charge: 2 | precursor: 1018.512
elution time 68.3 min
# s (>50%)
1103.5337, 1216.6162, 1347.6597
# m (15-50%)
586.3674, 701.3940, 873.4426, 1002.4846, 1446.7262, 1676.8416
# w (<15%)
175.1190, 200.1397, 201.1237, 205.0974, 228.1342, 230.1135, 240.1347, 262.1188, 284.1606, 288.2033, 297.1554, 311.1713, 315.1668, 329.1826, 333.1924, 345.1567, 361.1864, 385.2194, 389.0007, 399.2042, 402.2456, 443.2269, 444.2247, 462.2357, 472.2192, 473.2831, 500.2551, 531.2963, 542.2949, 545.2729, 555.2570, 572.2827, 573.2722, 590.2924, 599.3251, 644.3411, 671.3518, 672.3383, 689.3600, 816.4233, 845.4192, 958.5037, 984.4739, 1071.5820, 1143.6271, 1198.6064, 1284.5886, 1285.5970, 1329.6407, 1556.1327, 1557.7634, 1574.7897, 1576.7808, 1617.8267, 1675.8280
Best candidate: FGGVTQVMLTEGDDIANLR
Confidence in the match: very high, 99%
PTMs: none
Monoisotopic mass: 2035.0044 Da
Backbone bonds with an ion: 17 of 18
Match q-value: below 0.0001
Fragment annotation:
mz,ion
1347.6597,y12
1103.5337,y10
1216.6162,y11
1446.7262,y13
873.4426,y8
586.3674,y5
701.3940,y6
1002.4846,y9
262.1188,b3
333.1924,a4
1574.7897,y14
230.1135,int TQ
1557.7634,y14-NH3
329.1826,int VTQ
1329.6407,y12-H2O
1675.8280,y15
572.2827,b6-H2O
444.2247,b5-H2O
175.1190,y1
473.2831,y4
205.0974,b2
361.1864,b4
590.2924,b6
573.2722,b6-NH3
984.4739,y9-H2O
462.2357,b5
689.3600,b7
402.2456,y3
1198.6064,y11-H2O
315.1668,int GGVT
201.1237,int VT
671.3518,b7-H2O
228.1342,int QV
288.2033,y2
672.3383,b7-NH3
311.1713,int VTQ-H2O
816.4233,y7
385.2194,y3-NH3
200.1397,int QV-CO

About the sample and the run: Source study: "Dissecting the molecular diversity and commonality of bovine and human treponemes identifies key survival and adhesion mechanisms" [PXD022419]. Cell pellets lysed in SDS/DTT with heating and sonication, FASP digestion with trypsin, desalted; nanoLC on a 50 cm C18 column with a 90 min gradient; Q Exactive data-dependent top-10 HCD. Proteins were subjected to digestion with trypsin. Acquisition was done on Q Exactive.